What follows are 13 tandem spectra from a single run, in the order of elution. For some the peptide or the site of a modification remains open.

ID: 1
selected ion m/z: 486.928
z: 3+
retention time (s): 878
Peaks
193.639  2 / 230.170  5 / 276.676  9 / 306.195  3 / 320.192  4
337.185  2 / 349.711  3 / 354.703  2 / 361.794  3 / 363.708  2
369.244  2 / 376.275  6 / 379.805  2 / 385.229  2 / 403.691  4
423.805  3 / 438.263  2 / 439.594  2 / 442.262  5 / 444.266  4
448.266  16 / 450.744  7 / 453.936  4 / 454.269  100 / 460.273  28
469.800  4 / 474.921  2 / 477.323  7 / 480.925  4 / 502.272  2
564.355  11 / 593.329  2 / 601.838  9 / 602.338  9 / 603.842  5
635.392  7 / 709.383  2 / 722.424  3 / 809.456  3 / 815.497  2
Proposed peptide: (tmt)-RPS(ph)SSASTK(tmt) [0.98]
PTMs: a TMT 6/10/11-plex tag on the N-terminus, phosphorylation on S3 and a TMT 6/10/11-plex tag on K9
Share of listed intensity explained: 57%
Protein match: Sorbin and SH3 domain-containing protein 1 (Sorbs1, Q62417)
Taxon: Mus musculus
Fragment annotation: [(193.64, "b1²⁺"), (230.17, "intact tag"), (276.68, "b3-H3PO4²⁺"), (320.19, "b4-H3PO4²⁺"), (363.71, "b5-H3PO4²⁺"), (376.28, "y1"), (403.69, "b5-H2O²⁺"), (454.27, "prec-H3PO4³⁺"), (477.32, "y2"), (480.93, "prec-H2O³⁺"), (564.36, "y3"), (635.39, "y4"), (722.42, "y5"), (809.46, "y6")]

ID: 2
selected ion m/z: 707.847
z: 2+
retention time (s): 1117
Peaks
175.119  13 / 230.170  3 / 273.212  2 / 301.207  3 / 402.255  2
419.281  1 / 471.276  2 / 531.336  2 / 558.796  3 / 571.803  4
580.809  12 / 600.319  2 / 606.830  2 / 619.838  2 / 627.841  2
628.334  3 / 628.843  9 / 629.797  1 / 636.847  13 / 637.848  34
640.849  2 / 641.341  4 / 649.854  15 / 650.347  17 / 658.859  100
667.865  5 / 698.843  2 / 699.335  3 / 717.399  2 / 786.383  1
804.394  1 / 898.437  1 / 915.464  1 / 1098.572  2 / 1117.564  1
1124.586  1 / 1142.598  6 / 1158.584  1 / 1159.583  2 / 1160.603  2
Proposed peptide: (tmt)-ATS(ph)EGESLRR [0.95]
PTMs: a TMT 6/10/11-plex tag on the N-terminus and phosphorylation on S3
Share of listed intensity explained: 51%
Protein match: Striated muscle-specific serine/threonine-protein kinase (Speg, Q62407)
Taxon: Mus musculus
Fragment annotation: [(175.12, "y1"), (230.17, "intact tag"), (273.21, "a1"), (301.21, "b1"), (402.26, "b2"), (471.28, "b3-H3PO4"), (531.34, "y4"), (571.80, "b9-H3PO4²⁺"), (600.32, "b4-H3PO4"), (658.86, "prec-H3PO4²⁺"), (698.84, "prec-H2O²⁺"), (699.34, "prec-NH3²⁺"), (717.40, "y6"), (786.38, "b6-H3PO4"), (915.46, "y8-H3PO4"), (1142.60, "b9-H3PO4")]

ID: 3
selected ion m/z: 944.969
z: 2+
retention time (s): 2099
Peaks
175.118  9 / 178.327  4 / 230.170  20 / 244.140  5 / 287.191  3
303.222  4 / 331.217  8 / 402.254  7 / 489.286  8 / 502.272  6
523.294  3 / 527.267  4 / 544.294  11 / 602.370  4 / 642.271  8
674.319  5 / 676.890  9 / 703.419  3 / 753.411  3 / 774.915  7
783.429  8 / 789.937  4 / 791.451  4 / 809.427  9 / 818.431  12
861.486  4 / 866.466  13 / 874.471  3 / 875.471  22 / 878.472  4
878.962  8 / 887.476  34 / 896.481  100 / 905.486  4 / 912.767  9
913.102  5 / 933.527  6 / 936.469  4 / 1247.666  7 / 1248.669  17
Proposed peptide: (tmt)-TASLTSAASIDGSRS(ph)R [0.85] or (tmt)-TASLTSAASIDGS(ph)RSR [0.10]
PTMs: a TMT 6/10/11-plex tag on the N-terminus and phosphorylation on S15
Share of listed intensity explained: 24%
Protein match: Protein NDRG2 (Ndrg2, Q9QYG0)
Taxon: Mus musculus
Fragment annotation for the first candidate: [(175.12, "y1"), (230.17, "intact tag"), (244.14, "y2-H3PO4"), (303.22, "a1"), (331.22, "b1"), (402.25, "b2"), (489.29, "b3"), (544.29, "y5-H3PO4"), (602.37, "b4"), (642.27, "y5"), (703.42, "b5"), (861.49, "b7"), (1247.67, "b11")]

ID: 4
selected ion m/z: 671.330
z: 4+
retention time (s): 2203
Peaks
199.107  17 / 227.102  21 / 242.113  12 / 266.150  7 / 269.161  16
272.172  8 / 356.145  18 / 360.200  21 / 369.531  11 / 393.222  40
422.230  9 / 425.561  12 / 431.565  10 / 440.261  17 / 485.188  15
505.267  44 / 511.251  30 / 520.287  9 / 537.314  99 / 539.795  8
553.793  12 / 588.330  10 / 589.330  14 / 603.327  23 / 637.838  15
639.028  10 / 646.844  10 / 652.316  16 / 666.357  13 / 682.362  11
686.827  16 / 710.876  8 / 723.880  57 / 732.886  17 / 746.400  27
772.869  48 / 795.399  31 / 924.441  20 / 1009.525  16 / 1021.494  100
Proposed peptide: (tmt)-RSDSAPPS(ph)PVSATVPEEEPPAPR [0.99]
PTMs: a TMT 6/10/11-plex tag on the N-terminus and phosphorylation on S8
Share of listed intensity explained: 75%
Protein match: Junctophilin-2 (Jph2, Q9ET78)
Taxon: Mus musculus
Fragment annotation: [(199.11, "internal PE-CO"), (227.10, "internal PE"), (266.15, "internal APP"), (269.16, "y5²⁺"), (272.17, "y2"), (356.15, "internal PEE"), (422.23, "b6²⁺"), (440.26, "y4"), (485.19, "internal PEEE"), (505.27, "b8-H3PO4²⁺"), (511.25, "y9²⁺"), (520.29, "y5-NH3"), (537.31, "y5"), (553.79, "b9-H3PO4²⁺"), (588.33, "b3"), (603.33, "b10-H3PO4²⁺"), (652.32, "b10²⁺"), (666.36, "y6"), (682.36, "b12-H3PO4²⁺"), (686.83, "b11-H2O²⁺"), (732.89, "b13-H3PO4²⁺"), (746.40, "b5"), (772.87, "b13-H2O²⁺"), (795.40, "y7"), (924.44, "y8"), (1009.53, "b8-H3PO4"), (1021.49, "y9")]

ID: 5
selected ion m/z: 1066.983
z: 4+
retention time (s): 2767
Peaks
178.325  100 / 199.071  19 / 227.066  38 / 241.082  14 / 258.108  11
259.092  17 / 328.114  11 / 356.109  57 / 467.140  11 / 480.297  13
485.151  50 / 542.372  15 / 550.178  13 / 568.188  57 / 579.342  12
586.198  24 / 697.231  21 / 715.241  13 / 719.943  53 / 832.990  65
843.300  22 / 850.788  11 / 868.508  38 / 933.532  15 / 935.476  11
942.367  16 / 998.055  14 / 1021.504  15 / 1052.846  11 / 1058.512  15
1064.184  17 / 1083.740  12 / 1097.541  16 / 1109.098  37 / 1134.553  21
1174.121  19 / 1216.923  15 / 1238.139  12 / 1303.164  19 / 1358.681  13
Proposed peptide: no reliable match

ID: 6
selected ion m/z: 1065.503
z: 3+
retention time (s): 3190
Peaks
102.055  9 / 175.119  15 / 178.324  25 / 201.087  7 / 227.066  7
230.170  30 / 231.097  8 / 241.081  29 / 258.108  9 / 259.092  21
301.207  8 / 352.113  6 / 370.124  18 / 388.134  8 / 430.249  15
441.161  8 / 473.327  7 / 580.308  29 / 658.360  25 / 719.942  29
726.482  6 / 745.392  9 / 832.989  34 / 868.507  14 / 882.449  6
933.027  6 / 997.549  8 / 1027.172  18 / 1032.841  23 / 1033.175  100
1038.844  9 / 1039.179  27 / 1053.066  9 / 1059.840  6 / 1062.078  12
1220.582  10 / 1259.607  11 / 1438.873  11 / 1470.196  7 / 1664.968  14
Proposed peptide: (tmt)-AEIDSHS(ph)FGEK(tmt)NSTLSEEDYIER [0.30] or (tmt)-AEIDSHSFGEK(tmt)NSTLS(ph)EEDYIER [0.25] or (tmt)-AEIDSHSFGEK(tmt)NS(ph)TLSEEDYIER [0.20] or (tmt)-AEIDSHSFGEK(tmt)NST(ph)LSEEDYIER [0.10]
Protein match: BCL2/adenovirus E1B 19 kDa protein-interacting protein 3 (Bnip3, O55003)
Taxon: Mus musculus
Fragment annotation for the first candidate: [(102.06, "imm. E"), (175.12, "y1"), (230.17, "intact tag"), (301.21, "b1"), (430.25, "b2"), (580.31, "y4"), (658.36, "b4"), (745.39, "b5"), (882.45, "b6"), (1032.84, "prec-H3PO4³⁺")]

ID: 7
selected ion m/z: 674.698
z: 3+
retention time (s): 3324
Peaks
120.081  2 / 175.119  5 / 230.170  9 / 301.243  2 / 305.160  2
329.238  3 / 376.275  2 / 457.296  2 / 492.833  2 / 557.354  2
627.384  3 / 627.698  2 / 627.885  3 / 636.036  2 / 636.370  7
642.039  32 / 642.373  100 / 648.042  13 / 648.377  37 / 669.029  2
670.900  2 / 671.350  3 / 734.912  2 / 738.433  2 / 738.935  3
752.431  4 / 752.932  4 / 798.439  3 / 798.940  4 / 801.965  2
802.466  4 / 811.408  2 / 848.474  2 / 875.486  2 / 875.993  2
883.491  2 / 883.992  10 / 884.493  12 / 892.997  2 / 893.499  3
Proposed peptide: (tmt)-VQGLK(tmt)EGT(ph)SYVFR [0.98]
PTMs: a TMT 6/10/11-plex tag on the N-terminus, a TMT 6/10/11-plex tag on K5 and phosphorylation on T8
Share of listed intensity explained: 32%
Protein match: Myomesin-1 (Myom1, Q62234)
Taxon: Mus musculus
Fragment annotation: [(120.08, "imm. F"), (175.12, "y1"), (230.17, "intact tag"), (301.24, "a1"), (305.16, "y2-NH3"), (329.24, "b1"), (457.30, "b2"), (492.83, "b5²⁺"), (557.35, "b6²⁺"), (627.38, "b8-H3PO4²⁺"), (627.89, "b8-H3PO4²⁺ iso1"), (642.04, "prec-H3PO4³⁺"), (669.03, "prec-NH3³⁺"), (670.90, "b9-H3PO4²⁺"), (671.35, "y5"), (752.43, "b10-H3PO4²⁺"), (752.93, "b10-H3PO4²⁺ iso1"), (798.44, "y12-H3PO4²⁺"), (798.94, "y12-H3PO4²⁺ iso1"), (801.97, "b11-H3PO4²⁺"), (802.47, "b11-H3PO4²⁺ iso1"), (811.41, "y7-H3PO4")]

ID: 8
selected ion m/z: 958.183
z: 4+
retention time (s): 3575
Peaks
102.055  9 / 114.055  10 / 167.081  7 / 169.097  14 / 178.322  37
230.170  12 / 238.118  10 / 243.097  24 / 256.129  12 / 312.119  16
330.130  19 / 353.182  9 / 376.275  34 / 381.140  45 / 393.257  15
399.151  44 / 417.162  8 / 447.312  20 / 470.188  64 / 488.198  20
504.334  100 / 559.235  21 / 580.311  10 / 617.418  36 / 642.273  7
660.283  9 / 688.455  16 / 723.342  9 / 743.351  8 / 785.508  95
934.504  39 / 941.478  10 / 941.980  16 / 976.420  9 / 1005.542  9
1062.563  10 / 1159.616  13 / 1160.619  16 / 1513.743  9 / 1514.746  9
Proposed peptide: (ac)-AESSAATQS(ph)PSVSSSSSGAEPSALGGGGGSPGAC(mmts)PALGAK(tmt) [0.50] or (ac)-AESSAATQSPSVSSSSSGAEPSALGGGGGS(ph)PGAC(mmts)PALGAK(tmt) [0.25]
Fragment annotation for the first candidate: [(102.06, "imm. E"), (114.06, "b1"), (169.10, "internal PA"), (230.17, "intact tag"), (238.12, "internal PSA-H2O"), (243.10, "b2"), (256.13, "internal PSA"), (312.12, "b3-H2O"), (330.13, "b3"), (376.28, "y1"), (393.26, "y6²⁺"), (399.15, "b4-H2O"), (417.16, "b4"), (447.31, "y2"), (470.19, "b5-H2O"), (488.20, "b5"), (504.33, "y3"), (559.24, "b6"), (580.31, "y10²⁺"), (617.42, "y4"), (642.27, "b7-H2O"), (660.28, "b7"), (688.46, "y5"), (785.51, "y6"), (934.50, "y7"), (941.48, "y20-H2O²⁺"), (941.98, "y20-H2O²⁺ iso1"), (1005.54, "y8"), (1062.56, "y9"), (1159.62, "y10"), (1160.62, "y10 iso1"), (1513.74, "y16-H2O"), (1514.75, "y16-H2O iso1")]

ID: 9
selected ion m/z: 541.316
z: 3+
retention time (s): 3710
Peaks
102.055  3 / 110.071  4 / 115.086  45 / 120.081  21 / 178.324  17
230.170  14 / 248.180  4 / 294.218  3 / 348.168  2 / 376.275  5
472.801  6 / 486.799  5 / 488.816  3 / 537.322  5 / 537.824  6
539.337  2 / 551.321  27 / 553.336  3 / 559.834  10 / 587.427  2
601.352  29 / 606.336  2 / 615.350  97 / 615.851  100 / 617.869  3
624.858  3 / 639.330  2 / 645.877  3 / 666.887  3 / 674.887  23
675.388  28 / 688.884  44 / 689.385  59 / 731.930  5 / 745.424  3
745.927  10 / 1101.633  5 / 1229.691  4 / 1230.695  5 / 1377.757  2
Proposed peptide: no peptide assigned

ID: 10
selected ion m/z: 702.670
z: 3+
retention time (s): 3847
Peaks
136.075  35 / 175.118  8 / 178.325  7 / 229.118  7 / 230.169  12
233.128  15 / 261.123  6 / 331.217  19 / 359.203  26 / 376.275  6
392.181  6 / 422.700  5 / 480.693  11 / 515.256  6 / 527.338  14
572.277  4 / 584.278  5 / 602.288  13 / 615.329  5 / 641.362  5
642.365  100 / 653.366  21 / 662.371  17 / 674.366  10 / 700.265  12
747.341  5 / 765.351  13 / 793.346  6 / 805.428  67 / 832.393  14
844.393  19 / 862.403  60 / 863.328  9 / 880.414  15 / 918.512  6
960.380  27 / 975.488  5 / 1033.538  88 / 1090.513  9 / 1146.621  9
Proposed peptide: (tmt)-TPVDYIDLPYSSS(ph)PSR [0.85] or (tmt)-TPVDYIDLPYSS(ph)SPSR [0.10]
PTMs: a TMT 6/10/11-plex tag on the N-terminus and phosphorylation on S13
Share of listed intensity explained: 80%
Protein match: Sorbin and SH3 domain-containing protein 1 (Sorbs1, Q62417)
Taxon: Mus musculus
Fragment annotation for the first candidate: [(136.08, "imm. Y"), (175.12, "y1"), (229.12, "internal ID"), (230.17, "intact tag"), (233.13, "internal PY-CO"), (261.12, "internal PY"), (331.22, "b1"), (359.20, "y3"), (392.18, "internal DYI"), (480.69, "y8²⁺"), (515.26, "y5-H3PO4"), (527.34, "b3"), (602.29, "y6-H3PO4"), (642.37, "b4"), (700.27, "y6"), (765.35, "y7-H3PO4"), (805.43, "b5"), (862.40, "y8-H3PO4"), (863.33, "y7"), (918.51, "b6"), (960.38, "y8"), (975.49, "y9-H3PO4"), (1033.54, "b7"), (1090.51, "y10-H3PO4"), (1146.62, "b8")]

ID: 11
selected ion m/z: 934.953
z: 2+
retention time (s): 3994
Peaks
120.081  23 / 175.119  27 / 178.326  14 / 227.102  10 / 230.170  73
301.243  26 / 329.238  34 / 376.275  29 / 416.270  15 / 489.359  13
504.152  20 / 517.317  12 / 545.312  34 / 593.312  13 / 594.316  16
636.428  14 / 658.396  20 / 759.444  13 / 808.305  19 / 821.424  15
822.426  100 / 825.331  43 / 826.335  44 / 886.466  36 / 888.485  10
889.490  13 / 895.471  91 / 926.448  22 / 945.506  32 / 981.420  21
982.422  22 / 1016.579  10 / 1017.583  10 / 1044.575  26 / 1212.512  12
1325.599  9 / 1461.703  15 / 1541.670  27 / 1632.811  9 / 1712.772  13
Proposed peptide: (tmt)-VSELTEGVPYY(ph)FR [0.55] or (tmt)-VSELTEGVPY(ph)YFR [0.40]
Protein match: Titin (Ttn, A2ASS6)
Taxon: Mus musculus
Fragment annotation for the first candidate: [(120.08, "imm. F"), (175.12, "y1"), (230.17, "intact tag"), (301.24, "a1"), (329.24, "b1"), (416.27, "b2"), (504.15, "internal PYY(ph)"), (517.32, "a3"), (545.31, "b3"), (658.40, "b4"), (759.44, "b5"), (808.31, "y5-NH3"), (825.33, "y5"), (826.34, "y5 iso1"), (888.49, "b6"), (926.45, "prec-NH3²⁺"), (945.51, "b7"), (981.42, "y7"), (982.42, "y7 iso1"), (1016.58, "a8"), (1017.58, "a8 iso1"), (1044.58, "b8")]

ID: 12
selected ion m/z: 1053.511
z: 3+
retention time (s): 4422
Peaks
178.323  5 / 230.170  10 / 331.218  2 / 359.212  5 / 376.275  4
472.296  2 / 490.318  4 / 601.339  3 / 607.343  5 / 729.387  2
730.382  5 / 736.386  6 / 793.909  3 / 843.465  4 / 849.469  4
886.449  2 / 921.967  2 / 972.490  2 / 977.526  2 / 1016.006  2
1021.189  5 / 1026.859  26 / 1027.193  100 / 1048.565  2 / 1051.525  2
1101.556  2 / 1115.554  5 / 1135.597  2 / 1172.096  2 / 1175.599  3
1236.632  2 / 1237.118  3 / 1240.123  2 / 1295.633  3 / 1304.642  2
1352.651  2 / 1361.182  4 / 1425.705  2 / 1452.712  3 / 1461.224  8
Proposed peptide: (tmt)-ELEEISERLEEAGGAT(ph)SAQVEMNK(tmt) [0.50] or (tmt)-ELEEISERLEEAGGATS(ph)AQVEMNK(tmt) [0.45]
Protein match: Myosin-8 (Myh8, P13542)
Taxon: Mus musculus
Fragment annotation for the first candidate: [(230.17, "intact tag"), (331.22, "a1"), (359.21, "b1"), (376.28, "y1"), (472.30, "b2"), (490.32, "y2"), (601.34, "b3"), (729.39, "b10²⁺"), (730.38, "b4"), (793.91, "b11²⁺"), (843.47, "b5"), (849.47, "y5"), (886.45, "b14²⁺"), (921.97, "b15²⁺"), (977.53, "y6"), (1048.57, "y7"), (1135.60, "y8")]

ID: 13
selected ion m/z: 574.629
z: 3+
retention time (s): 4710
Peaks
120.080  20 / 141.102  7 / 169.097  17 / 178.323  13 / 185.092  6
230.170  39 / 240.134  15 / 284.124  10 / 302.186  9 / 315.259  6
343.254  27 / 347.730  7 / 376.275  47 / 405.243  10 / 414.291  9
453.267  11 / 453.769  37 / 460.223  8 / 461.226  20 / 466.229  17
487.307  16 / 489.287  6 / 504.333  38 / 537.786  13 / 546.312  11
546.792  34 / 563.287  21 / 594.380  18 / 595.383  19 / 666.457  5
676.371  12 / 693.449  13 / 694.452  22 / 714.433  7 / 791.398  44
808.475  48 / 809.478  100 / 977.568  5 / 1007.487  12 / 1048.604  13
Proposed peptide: (tmt)-IAC(mmts)LDFS(ph)LQK(tmt) [0.99]
PTMs: a TMT 6/10/11-plex tag on the N-terminus, methylthio (MMTS) blocking on C3, phosphorylation on S7 and a TMT 6/10/11-plex tag on K10
Share of listed intensity explained: 37%
Protein match: T-complex protein 1 subunit alpha (Tcp1, P11983)
Taxon: Mus musculus
Fragment annotation: [(120.08, "imm. F"), (230.17, "intact tag"), (315.26, "a1"), (343.25, "b1"), (376.28, "y1"), (414.29, "b2"), (487.31, "y2-NH3"), (504.33, "y2"), (563.29, "b3"), (676.37, "b4"), (791.40, "b5"), (1007.49, "b7-H3PO4")]

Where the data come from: Sample source (organism): Mus musculus. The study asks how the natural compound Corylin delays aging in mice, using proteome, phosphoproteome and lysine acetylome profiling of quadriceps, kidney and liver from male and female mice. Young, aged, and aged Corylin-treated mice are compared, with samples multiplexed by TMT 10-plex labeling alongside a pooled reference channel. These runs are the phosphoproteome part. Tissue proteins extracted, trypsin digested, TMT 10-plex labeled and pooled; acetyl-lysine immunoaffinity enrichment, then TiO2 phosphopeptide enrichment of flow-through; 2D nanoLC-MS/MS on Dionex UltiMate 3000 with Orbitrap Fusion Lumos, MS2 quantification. Sample details: strain: C57BL/6J; material: quadriceps muscle; extract: TiO2 phosphopeptide enrichment (acetyl-lysine flow-through); sex: female; mixed groups: young, aged, aged + Corylin, pooled reference. Enzyme used for proteolysis: trypsin. The spectra were recorded on Orbitrap Fusion Lumos.